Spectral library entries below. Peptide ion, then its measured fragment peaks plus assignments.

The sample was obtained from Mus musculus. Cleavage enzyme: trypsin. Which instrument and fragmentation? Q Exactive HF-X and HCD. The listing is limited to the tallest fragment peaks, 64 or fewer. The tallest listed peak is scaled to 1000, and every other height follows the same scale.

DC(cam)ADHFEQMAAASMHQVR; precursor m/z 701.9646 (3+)
101.071:241[Q immonium] 102.056:158[E immonium] 104.053:820[M immonium]
110.072:297[H immonium] 120.081:259[F immonium] 129.102:582
131.118:143 133.061:176 136.076:577
147.113:244 175.119:408[y1+] 185.165:900
187.144:369 213.160:398 214.119:166[internal AAA]
215.140:145 215.883:161 215.910:322
242.150:209 246.125:162 270.155:345[y4++]
274.119:245 276.064:239[b2+] 303.927:289
379.192:332[y6++] 402.246:280[y3+] 414.710:286[y7++]
450.232:283[y8++] 485.750:149[y9++] 502.182:644[b8++]
529.707:169 539.306:638[y4+] 565.797:146
567.706:338[b9++] 599.189:161[b5+] 603.219:279[b10++]
638.743:147[b11++] 663.623:194[y17+++] 670.346:313[y5+]
688.397:256 688.890:194 693.338:154
696.621:287 743.405:182 744.931:296
757.376:986[y6+] 828.416:1000[y7+] 864.945:149
875.294:286[b7+] 899.449:999[y8+] 906.435:298
931.435:601 945.504:210 946.475:680
970.493:443[y9+] 1003.359:916[b8+] 1004.347:360
1015.486:164 1101.524:183[y10+] 1129.529:167
1130.566:353 1134.400:201[b9+] 1143.638:148
1205.433:160[b10+]
P(correct): 0.99

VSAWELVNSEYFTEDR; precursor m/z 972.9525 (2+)
101.071:55 110.072:48 120.081:130[F immonium]
128.939:46 129.102:86 136.076:52[Y immonium]
147.113:43 159.092:510[W immonium] 169.098:102[b2-H2O+]
175.119:263[y1+] 187.088:45 187.107:54[b2+]
201.123:42 230.129:97 240.135:251[b3-H2O+]
243.135:46[internal EL] 258.121:117 258.149:50[b3+]
290.147:112[y2+] 299.103:54 303.942:132
316.129:213[internal WE] 345.155:93[internal SAW] 375.167:41
387.165:139[internal AWE] 412.189:40[internal YFT] 416.231:163[a4+]
419.190:89[y3+] 429.215:143[internal WEL] 444.228:126[b4+]
456.190:148 474.199:217[internal SAWE] 482.259:65
483.257:54 500.266:74 520.237:183[y4+]
555.255:63[b5-H2O+] 559.290:44 569.270:141
573.268:167[b5+] 587.282:198 641.330:58
658.355:92[a6+] 667.303:215[y5+] 668.337:156[b6-H2O+]
686.352:231[b6+] 785.414:65[b7+] 830.363:220[y6+]
904.434:44 955.476:43 959.407:162[y7+]
1046.449:392[y8+] 1060.860:65 1142.475:54[y9-H2O+]
1143.452:111[y9-NH3+] 1144.470:78 1160.487:1000[y9+]
1242.527:88[y10-NH3+] 1259.557:613[y10+] 1355.610:60[y11-NH3+]
1372.644:463[y11+] 1374.631:77 1484.654:40[y12-NH3+]
1501.689:260[y12+]
P(correct): 0.99